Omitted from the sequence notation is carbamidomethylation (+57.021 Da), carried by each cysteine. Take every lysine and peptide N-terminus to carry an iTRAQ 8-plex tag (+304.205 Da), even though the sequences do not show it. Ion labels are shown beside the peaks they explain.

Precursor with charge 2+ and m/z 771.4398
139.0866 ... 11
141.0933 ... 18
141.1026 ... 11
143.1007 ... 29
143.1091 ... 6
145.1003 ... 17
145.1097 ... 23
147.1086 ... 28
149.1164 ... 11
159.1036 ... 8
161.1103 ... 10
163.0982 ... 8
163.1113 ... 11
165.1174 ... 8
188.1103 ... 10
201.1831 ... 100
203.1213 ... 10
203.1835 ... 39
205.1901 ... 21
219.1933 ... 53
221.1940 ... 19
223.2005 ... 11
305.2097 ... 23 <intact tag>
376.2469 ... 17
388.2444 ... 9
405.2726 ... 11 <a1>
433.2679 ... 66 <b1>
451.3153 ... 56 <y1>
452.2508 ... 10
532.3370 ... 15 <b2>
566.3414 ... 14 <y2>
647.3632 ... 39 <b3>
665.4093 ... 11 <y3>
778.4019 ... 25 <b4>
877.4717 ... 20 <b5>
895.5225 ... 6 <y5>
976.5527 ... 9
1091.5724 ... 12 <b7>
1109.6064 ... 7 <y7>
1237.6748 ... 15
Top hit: QVDMVVDK, almost certain, 99%
Modifications: only the fixed ones; Formula: C53[13C]14H116N16[15N]2O20S; Calculated mass: 1540.8744 Da; Precursor error: -6.1 ppm; Explained intensity: 37%; Cleavages seen: 7 of 7; Species: Microcystis aeruginosa; Measured neutral mass: 1540.865 Da; Residues whose order the peaks leave open: none

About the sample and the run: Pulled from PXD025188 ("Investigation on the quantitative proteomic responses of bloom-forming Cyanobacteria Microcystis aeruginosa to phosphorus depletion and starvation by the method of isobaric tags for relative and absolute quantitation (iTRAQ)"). Species: Microcystis aeruginosa. Sample conditions: strain: FACHB-905; material: cells; medium: BG-11 with varied phosphorus; time: 7 days; mixed conditions: phosphorus 5.4 mg/L (2 replicates), 0.054 mg/L (3 replicates), 0 mg/L (3 replicates); fraction: SCX fraction 6. Peptides were produced with trypsin as the protease. Spectra from Q Exactive HF, fragmentation method HCD.